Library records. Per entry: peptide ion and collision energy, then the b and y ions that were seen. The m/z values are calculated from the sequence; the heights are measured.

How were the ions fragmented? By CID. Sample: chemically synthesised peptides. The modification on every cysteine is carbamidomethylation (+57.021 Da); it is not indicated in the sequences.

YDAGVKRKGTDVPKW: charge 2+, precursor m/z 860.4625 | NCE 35
333.192 7 y(2)
430.245 20 y(3)
506.225 4 b(5)
529.313 22 y(4)
596.309 2 b(11)++
607.854 1 y(10)++
634.320 2 b(6)
644.340 2 y(5)
645.844 6 b(12)++
685.899 3 y(12)++
694.370 7 b(13)++
721.417 100 y(13)++
745.388 2 y(6)
758.418 65 b(14)++
778.931 3 y(14)++
790.421 4 b(7)
802.409 5 y(7)
918.516 4 b(8)
930.504 4 y(8)
975.537 3 b(9)
1086.605 5 y(9)
1191.612 43 b(11)
1214.700 3 y(10)
1290.680 44 b(12)

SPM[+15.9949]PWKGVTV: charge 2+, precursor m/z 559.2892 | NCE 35
185.092 3 b(2)
219.134 27 y(2)
332.127 6 b(3)
393.729 2 y(7)++
400.692 1 b(7)++
429.180 2 b(4)
450.226 4 b(8)++
467.247 100 y(8)++
500.750 33 b(9)++
503.319 9 y(5)
515.773 26 y(9)++
615.260 7 b(5)
689.398 5 y(6)
743.354 6 b(6)
786.451 84 y(7)
800.376 2 b(7)
899.444 54 b(8)
933.486 11 y(8)
1000.492 7 b(9)

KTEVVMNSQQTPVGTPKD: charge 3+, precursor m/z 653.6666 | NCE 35
262.140 5 y(2)
344.689 2 b(6)++
357.195 15 y(7)++
359.193 55 y(3)
407.719 5 y(8)++
445.226 4 b(8)++
458.261 7 b(4)
460.240 6 y(4)
471.748 8 y(9)++
509.255 7 b(9)++
517.262 19 y(5)
535.777 1 y(10)++
557.329 13 b(5)
573.285 23 b(10)++
579.293 8 y(11)++
616.330 9 y(6)
623.808 38 b(11)++
636.315 17 y(12)++
672.335 3 b(12)++
688.370 8 b(6)
701.835 10 y(13)++
713.383 51 y(7)
721.869 19 b(13)++
750.380 7 b(14)++
751.369 8 y(14)++
800.904 100 y(15)++
802.413 19 b(7)
814.430 21 y(8)
849.430 3 b(16)++
889.445 4 b(8)
913.477 2 b(17)++
915.949 3 y(17)++
942.489 10 y(9)
1017.503 5 b(9)
1070.548 1 y(10)
1145.562 3 b(10)
1246.610 5 b(11)

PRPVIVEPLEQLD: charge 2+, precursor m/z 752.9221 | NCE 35
247.129 3 y(2)
254.161 6 b(2)
375.187 4 y(3)
396.242 2 b(7)++
444.769 5 b(8)++
450.282 7 b(4)
501.311 4 b(9)++
504.230 3 y(4)
563.366 18 b(5)
565.832 15 b(10)++
617.314 4 y(5)
629.861 100 b(11)++
662.435 39 b(6)
686.403 95 b(12)++
704.396 7 y(12)++
714.367 60 y(6)
791.477 82 b(7)
843.409 13 y(7)
888.530 5 b(8)
942.478 8 y(8)
1001.614 21 b(9)
1055.562 3 y(9)
1130.657 27 b(10)
1251.683 10 y(11)
1258.715 14 b(11)

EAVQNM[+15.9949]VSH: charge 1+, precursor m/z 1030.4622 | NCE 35
300.155 2 b(3)
342.177 24 y(3)
428.214 4 b(4)
489.213 65 y(4)
542.257 7 b(5)
603.255 85 y(5)
689.292 48 b(6)
731.314 59 y(6)
788.361 74 b(7)
830.383 100 y(7)
875.393 74 b(8)
901.420 56 y(8)

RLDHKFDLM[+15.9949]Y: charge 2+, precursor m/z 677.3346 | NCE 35
270.192 4 b(2)
329.117 15 y(2)
385.219 66 b(3)
399.224 3 b(6)++
416.699 3 y(6)++
442.201 15 y(3)
456.738 5 b(7)++
513.280 34 b(8)++
522.278 19 b(4)
557.228 4 y(4)
586.798 100 b(9)++
599.284 1 y(9)++
650.373 30 b(5)
704.296 10 y(5)
797.442 15 b(6)
832.391 10 y(6)
912.469 38 b(7)
969.450 47 y(7)
1025.553 22 b(8)
1084.477 3 y(8)

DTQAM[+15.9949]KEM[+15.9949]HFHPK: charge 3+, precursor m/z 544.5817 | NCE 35
217.082 9 b(2)
244.166 29 y(2)
333.180 3 y(5)++
345.140 3 b(3)
381.224 3 y(3)
406.697 17 y(6)++
416.178 6 b(4)
528.293 11 y(4)
535.266 14 y(8)++
563.213 3 b(5)
608.784 23 y(9)++
626.260 6 b(10)++
644.302 86 y(10)++
665.352 9 y(5)
691.308 6 b(6)
694.790 100 b(11)++
708.332 51 y(11)++
743.316 6 b(12)++
820.351 9 b(7)

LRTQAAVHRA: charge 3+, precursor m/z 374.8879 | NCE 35
135.600 2 b(2)++
186.124 1 b(3)++
192.111 18 y(3)++
241.645 38 y(4)++
246.156 12 y(2)
250.153 6 b(4)++
270.192 6 b(2)
277.164 37 y(5)++
285.672 29 b(5)++
312.682 30 y(6)++
321.190 35 b(6)++
383.215 92 y(3)
427.236 6 y(8)++
439.254 9 b(8)++
482.283 100 y(4)
499.299 16 b(4)
505.286 10 y(9)++
517.304 22 b(9)++
553.320 34 y(5)
570.336 41 b(5)
624.358 11 y(6)
641.373 46 b(6)
740.441 8 b(7)

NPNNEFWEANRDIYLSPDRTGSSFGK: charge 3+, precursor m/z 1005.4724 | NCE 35
291.648 3 y(6)++
326.146 4 b(3)
351.203 4 y(3)
420.222 13 y(8)++
438.235 5 y(4)
440.189 3 b(4)
477.736 1 y(9)++
525.267 3 y(5)
526.262 16 y(10)++
569.231 20 b(5)
582.288 4 y(6)
626.320 12 y(12)++
683.336 8 y(7)
707.852 16 y(13)++
716.300 5 b(6)
744.319 20 b(12)++
764.394 80 y(14)++
800.861 12 b(13)++
821.907 7 y(15)++
839.437 36 y(8)
882.392 13 b(14)++
899.958 13 y(16)++
902.379 7 b(7)
938.934 9 b(15)++
954.464 7 y(9)
956.979 20 y(17)++
982.450 16 b(16)++
992.498 32 y(18)++
1030.977 3 b(17)++
1031.422 7 b(8)
1051.517 60 y(10)
1057.019 31 y(19)++
1088.490 5 b(18)++
1102.459 3 b(9)
1138.549 59 y(11)
1150.059 48 y(20)++
1166.541 9 b(19)++
1216.502 8 b(10)
1217.065 3 b(20)++
1223.593 72 y(21)++
1245.575 8 b(21)++
1251.633 27 y(12)
1288.114 8 y(22)++
1289.091 37 b(22)++
1332.607 9 b(23)++
1345.136 100 y(23)++
1372.603 3 b(11)
1402.157 37 y(24)++
1406.141 19 b(24)++
1414.696 23 y(13)
1434.652 25 b(25)++
1450.684 3 y(25)++
1487.630 31 b(12)
1527.780 7 y(14)
1600.714 5 b(13)
1642.807 3 y(15)
1763.777 4 b(14)
1876.861 4 b(15)

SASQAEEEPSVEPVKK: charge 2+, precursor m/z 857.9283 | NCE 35
275.208 1 y(2)
374.167 3 b(4)
442.266 3 y(8)++
445.204 5 b(5)
471.329 33 y(4)
571.309 2 y(10)++
574.247 6 b(6)
600.372 16 y(5)
635.830 2 y(11)++
699.440 5 y(6)
703.289 7 b(7)
735.378 5 y(13)++
778.894 31 y(14)++
784.876 2 b(15)++
786.472 5 y(7)
814.412 25 y(15)++
832.332 17 b(8)
883.525 100 y(8)
929.385 2 b(9)
1012.567 24 y(9)
1016.417 1 b(10)
1115.485 8 b(11)
1141.610 30 y(10)
1244.528 16 b(12)
1270.652 28 y(11)
1341.580 23 b(13)
1440.649 4 b(14)
1568.744 2 b(15)

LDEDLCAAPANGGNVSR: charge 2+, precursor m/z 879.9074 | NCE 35
361.219 1 y(3)
473.188 4 b(4)
475.262 1 y(4)
507.260 1 y(11)++
532.284 2 y(5)
586.272 4 b(5)
587.275 1 y(12)++
589.305 7 y(6)
643.817 3 y(13)++
701.331 2 y(14)++
703.348 6 y(7)
746.303 7 b(6)
765.852 2 y(15)++
774.385 5 y(8)
817.340 12 b(7)
823.365 3 y(16)++
871.438 100 y(9)
888.377 9 b(8)
942.475 24 y(10)
985.430 1 b(9)
1013.512 13 y(11)
1056.467 4 b(10)
1170.510 2 b(11)
1173.543 13 y(12)
1227.531 2 b(12)
1286.627 3 y(13)
1497.664 2 b(15)

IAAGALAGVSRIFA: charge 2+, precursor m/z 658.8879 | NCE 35
237.123 20 y(2)
350.207 7 y(3)
375.219 2 y(7)++
384.224 2 b(5)
484.288 30 b(11)++
497.308 3 b(6)
506.309 11 y(4)
531.309 3 y(11)++
540.830 54 b(12)++
566.827 3 y(12)++
568.345 10 b(7)
593.341 17 y(5)
602.346 4 y(13)++
614.364 100 b(13)++
625.367 2 b(8)
692.409 4 y(6)
724.435 9 b(9)
749.430 15 y(7)
811.467 9 b(10)
820.468 6 y(8)
933.552 1 y(9)
967.568 31 b(11)
1080.652 82 b(12)

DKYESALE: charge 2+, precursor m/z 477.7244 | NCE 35
148.060 25 y(1)
244.129 6 b(2)
261.145 30 y(2)
332.182 4 y(3)
347.656 2 b(6)++
404.198 24 b(7)++
407.193 4 b(3)
419.214 43 y(4)
420.211 12 y(7)++
536.235 54 b(4)
548.256 5 y(5)
623.267 7 b(5)
694.304 38 b(6)
711.320 21 y(6)
807.388 100 b(7)

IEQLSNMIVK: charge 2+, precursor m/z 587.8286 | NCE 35
243.134 30 b(2)
246.181 12 y(2)
359.265 10 y(3)
371.193 36 b(3)
466.765 64 y(8)++
484.277 27 b(4)
490.306 9 y(4)
531.287 12 y(9)++
571.309 10 b(5)
604.349 21 y(5)
685.352 4 b(6)
691.381 89 y(6)
804.465 64 y(7)
816.392 7 b(7)
929.476 15 b(8)
932.523 100 y(8)
1028.544 27 b(9)
1061.566 5 y(9)